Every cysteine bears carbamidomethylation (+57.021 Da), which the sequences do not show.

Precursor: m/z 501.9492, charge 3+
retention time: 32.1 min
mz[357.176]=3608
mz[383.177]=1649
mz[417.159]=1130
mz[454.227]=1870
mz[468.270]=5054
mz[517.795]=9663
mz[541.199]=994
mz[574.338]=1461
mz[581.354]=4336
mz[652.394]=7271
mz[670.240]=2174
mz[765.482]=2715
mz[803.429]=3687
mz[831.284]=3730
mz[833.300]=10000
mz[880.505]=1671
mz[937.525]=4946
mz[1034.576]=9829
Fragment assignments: 468.270 = y4, 581.354 = y5 +I, 652.394 = y6 +A, 765.482 = y7 +I, 880.505 = y8 +D, 937.525 = y9 +G, 1034.576 = y10 +P, 517.795 = y10(2+), 574.338 = y11(2+) +L, 357.176 = b3 +LDQ
Best hit: LDQLPGDIAIGHVR
Conf.: 99%
PTMs: none
Monoisotopic mass: 1502.8205 Da
Precursor error: +3.5 ppm
Intensity explained: 67%

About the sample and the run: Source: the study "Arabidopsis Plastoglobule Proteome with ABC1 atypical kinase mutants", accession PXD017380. The analysed material came from Arabidopsis thaliana. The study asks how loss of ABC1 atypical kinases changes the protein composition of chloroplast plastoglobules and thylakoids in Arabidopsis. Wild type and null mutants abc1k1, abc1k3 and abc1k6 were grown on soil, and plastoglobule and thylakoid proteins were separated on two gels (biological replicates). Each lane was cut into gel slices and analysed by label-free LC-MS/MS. The sample: strain: Col-0; time: 2.5 weeks growth; medium: soil, 16 hour photoperiod. Digest: trypsin. Mass spectrometer used: Q Exactive.